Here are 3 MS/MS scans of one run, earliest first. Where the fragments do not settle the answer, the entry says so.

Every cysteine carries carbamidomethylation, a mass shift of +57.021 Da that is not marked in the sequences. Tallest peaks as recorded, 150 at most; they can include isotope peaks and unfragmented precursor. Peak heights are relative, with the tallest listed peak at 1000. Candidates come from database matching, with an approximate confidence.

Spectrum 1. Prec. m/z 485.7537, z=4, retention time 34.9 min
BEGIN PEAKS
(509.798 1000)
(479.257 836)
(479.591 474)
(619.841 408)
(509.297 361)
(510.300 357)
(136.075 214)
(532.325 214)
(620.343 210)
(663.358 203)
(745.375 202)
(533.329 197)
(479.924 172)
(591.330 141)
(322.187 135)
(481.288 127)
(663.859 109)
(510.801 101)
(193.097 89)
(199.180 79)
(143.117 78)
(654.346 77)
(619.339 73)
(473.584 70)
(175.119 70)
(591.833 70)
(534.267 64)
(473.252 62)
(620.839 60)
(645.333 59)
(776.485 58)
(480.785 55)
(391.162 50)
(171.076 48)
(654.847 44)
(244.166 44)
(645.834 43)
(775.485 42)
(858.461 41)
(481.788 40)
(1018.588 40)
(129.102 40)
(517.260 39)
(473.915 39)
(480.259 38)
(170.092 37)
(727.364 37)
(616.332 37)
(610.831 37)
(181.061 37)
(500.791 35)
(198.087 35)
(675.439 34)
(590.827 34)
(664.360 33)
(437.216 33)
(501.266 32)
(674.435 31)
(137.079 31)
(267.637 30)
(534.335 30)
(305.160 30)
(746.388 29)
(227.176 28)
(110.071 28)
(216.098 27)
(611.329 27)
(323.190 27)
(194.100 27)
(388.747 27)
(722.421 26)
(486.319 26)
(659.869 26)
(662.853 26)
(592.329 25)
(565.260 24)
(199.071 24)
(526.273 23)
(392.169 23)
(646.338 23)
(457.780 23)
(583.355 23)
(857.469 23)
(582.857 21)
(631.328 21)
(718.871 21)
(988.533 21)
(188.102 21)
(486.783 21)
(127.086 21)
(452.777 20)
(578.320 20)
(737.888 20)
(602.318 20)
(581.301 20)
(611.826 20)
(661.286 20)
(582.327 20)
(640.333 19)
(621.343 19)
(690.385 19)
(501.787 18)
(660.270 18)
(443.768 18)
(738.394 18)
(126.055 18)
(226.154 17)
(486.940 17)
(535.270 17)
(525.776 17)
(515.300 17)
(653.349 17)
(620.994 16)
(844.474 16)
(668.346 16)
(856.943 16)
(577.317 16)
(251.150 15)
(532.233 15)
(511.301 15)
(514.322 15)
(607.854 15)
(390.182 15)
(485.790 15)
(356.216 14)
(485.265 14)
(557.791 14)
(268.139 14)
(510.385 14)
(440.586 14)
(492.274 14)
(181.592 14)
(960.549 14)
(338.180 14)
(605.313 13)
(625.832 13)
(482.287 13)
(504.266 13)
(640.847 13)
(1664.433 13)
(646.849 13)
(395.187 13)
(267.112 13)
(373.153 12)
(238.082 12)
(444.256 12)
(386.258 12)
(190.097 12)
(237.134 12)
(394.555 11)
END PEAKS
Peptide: GASLHHGRPHLGSVPDFR (confidence 0.90)
Modified residues: none | Chemical formula: C85H130N30O23 | Share of listed intensity explained: 11% | Backbone bonds with an ion: 11 of 17 | Protein's organism: Homo sapiens | Neutral mass: 1938.986 Da
Matched peaks:
y1: 175.12
y2: 322.19
y3: 437.22
y4: 534.27
y4++: 267.64
y11++: 640.85
y13++: 737.89
b3: 216.10
b9+++: 305.16
b10++: 525.78
b12++: 610.83
b13++: 654.35
b3-H2O: 198.09
b10-NH3++: 517.26
b12-NH3++: 602.32
b13-H2O++: 645.33
a3: 188.10
imm. H: 110.07
y4++ 13C: 268.14
y2 13C: 323.19
y4 13C: 535.27
b12++ 13C: 611.33
b12++ 13C2: 611.83
b13-H2O++ 13C: 645.83
b13-H2O++ 13C2: 646.34
b13++ 13C: 654.85
y13++ 13C: 738.39

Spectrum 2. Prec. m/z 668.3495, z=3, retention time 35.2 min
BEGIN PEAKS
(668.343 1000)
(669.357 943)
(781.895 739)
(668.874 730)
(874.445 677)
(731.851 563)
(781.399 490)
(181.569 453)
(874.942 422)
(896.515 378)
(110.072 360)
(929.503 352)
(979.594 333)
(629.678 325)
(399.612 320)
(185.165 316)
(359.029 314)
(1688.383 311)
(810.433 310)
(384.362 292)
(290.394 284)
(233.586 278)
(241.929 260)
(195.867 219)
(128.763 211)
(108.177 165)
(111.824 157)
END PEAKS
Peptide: AAISVVTAEVHDSKPHEGR (confidence 0.60)
Neutral mass: 2002.027 Da
Matched peaks:
y7: 810.43
y13++: 731.85
y14++: 781.40
y16++: 874.45
precursor+++: 668.34
imm. H: 110.07
y14++ 13C: 781.90
y16++ 13C: 874.94

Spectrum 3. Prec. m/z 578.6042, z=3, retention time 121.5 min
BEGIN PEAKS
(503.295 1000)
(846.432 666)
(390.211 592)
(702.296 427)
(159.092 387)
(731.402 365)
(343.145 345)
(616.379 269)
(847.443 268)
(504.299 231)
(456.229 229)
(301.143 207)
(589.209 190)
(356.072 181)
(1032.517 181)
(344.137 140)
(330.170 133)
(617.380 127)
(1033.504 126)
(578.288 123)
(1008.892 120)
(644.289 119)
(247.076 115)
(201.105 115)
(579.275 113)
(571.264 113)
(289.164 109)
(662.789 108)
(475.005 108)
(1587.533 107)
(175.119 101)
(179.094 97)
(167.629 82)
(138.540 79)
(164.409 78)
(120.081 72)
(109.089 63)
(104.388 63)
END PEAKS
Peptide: MDPMNIWDDIITNR (confidence 0.99)
Modified residues: none | Chemical formula: C74H116N20O24S2 | Share of listed intensity explained: 70% | Backbone bonds with an ion: 10 of 13 | Protein's organism: Homo sapiens | Neutral mass: 1732.791 Da
Matched peaks:
y1: 175.12
y2: 289.16
y3: 390.21
y4: 503.30
y5: 616.38
y6: 731.40
y7: 846.43
y8: 1032.52
b2: 247.08
b5: 589.21
b6: 702.30
internal PMN: 343.15
internal PMNI: 456.23
imm. W: 159.09
y4 13C: 504.30
y5 13C: 617.38
y7 13C: 847.44

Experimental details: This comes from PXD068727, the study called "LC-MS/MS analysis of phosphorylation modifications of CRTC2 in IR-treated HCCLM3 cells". organism=Homo sapiens. Experimental condition: strain: HCCLM3; material: cells; treatment: ionizing irradiation; extract: CRTC2 pull-down, tryptic digest. Digestion: trypsin. Data were collected with HCD fragmentation on Orbitrap Eclipse.